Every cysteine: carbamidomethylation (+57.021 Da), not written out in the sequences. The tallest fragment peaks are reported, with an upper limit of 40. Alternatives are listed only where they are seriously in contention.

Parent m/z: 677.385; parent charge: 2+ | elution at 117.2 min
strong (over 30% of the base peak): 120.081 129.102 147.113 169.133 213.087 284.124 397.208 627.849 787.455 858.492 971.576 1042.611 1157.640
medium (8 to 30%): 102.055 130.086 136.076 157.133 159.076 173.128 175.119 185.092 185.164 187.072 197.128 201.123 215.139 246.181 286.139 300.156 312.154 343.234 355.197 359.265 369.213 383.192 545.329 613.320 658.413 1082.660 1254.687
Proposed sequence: VPDALAELGELVK (prob. 99%)
PTMs: none; Explained intensity: 77%; Measured neutral mass: 1352.755 Da; Order not shown by the fragments: G9-E10
Fragment matches: 102.06 immonium E, 129.10 y1-18, 130.09 y1-17, 147.11 y1, 159.08 DA-28 internal, 169.13 a2, 185.09 PD-28 internal, 187.07 DA internal, 197.13 b2, 213.09 PD internal, 246.18 y2, 284.12 PDA internal, 300.16 DAL internal, 312.15 b3, 355.20 a4, 359.27 y3, 383.19 b4, 397.21 PDAL internal, 545.33 y5, 627.85 y12(2+), 658.41 y6, 787.46 y7, 858.49 y8, 971.58 y9, 1042.61 y10, 1157.64 y11, 1254.69 y12

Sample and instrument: The protease here was trypsin. Fragmentation was carried out by HCD, with Q Exactive Plus as the instrument.